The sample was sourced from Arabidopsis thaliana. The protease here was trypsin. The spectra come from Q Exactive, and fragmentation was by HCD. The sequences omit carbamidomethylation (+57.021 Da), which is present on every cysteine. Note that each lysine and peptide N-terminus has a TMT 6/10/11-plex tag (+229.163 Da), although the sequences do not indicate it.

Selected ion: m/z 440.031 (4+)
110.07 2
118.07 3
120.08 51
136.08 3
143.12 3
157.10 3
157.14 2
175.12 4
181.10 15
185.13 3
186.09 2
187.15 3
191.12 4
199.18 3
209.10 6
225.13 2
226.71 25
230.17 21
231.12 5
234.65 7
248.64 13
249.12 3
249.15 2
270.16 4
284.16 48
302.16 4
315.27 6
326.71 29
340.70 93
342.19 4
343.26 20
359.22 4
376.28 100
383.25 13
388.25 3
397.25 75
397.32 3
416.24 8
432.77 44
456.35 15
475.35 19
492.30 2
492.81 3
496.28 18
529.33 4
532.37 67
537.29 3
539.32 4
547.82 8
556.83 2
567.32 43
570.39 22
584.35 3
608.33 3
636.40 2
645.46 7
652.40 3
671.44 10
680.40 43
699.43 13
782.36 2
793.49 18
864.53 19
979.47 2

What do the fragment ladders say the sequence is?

Neutral precursor mass: 1756.095 Da, from m/z 440.031 at charge 4+.

Reading from the C-terminal end, the y series starts at water plus a proton (19.018):
y1 376.28: +357.26 = K(+229.16)
y2 475.35: +99.07 = V
y3 532.37: +57.02 = G
y4 645.46: +113.09 = L/I
From: last y ion; to: whole peptide (MH+); difference: 1111.64 = an unresolved gap

The b-ion series, read from the N-terminus, with a start of 1.007 (one proton):
b1 359.22: +358.21 = E with the terminal +229.16
b2 496.28: +137.06 = H
b3 567.32: +71.04 = A
b4 680.40: +113.08 = L/I
b5 793.49: +113.09 = L/I
b6 864.53: +71.04 = A

b 864.53 plus y 645.46 differs from the neutral mass plus two protons by 248.12 = a gap (could be F + T, in either order)

These singly charged ions give only part of the sequence: EHALLA<248.12>LGVK. L stands for leucine or isoleucine, which have the same mass.

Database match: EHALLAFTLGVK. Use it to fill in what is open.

FT accounts for the 248.12 gap (calc. 248.116).
Its calculated mass is 1756.065 Da, and the precursor gives 1756.095.

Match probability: 0.99
Peak identities: 376.28 y1+, 340.70 b4++, 397.25 b5++, 532.37 y3+, 120.08 immonium F, 284.16 b3++, 432.77 b6++, 567.32 b3+, 680.40 b4+, 230.17 cleaved tag, 475.35 y2+, 864.53 b6+, 793.49 b5+, 496.28 b2+, 248.64 b2++, 547.82 b8-H2O++, 645.46 y4+, 231.12 internal FT-H2O, 359.22 b1+, 539.32 a3+, 652.40 a4+, 185.13 internal AL, 157.10 internal GV, 249.12 internal FT, 110.07 immonium H, 556.83 b8++, 157.14 internal AL-CO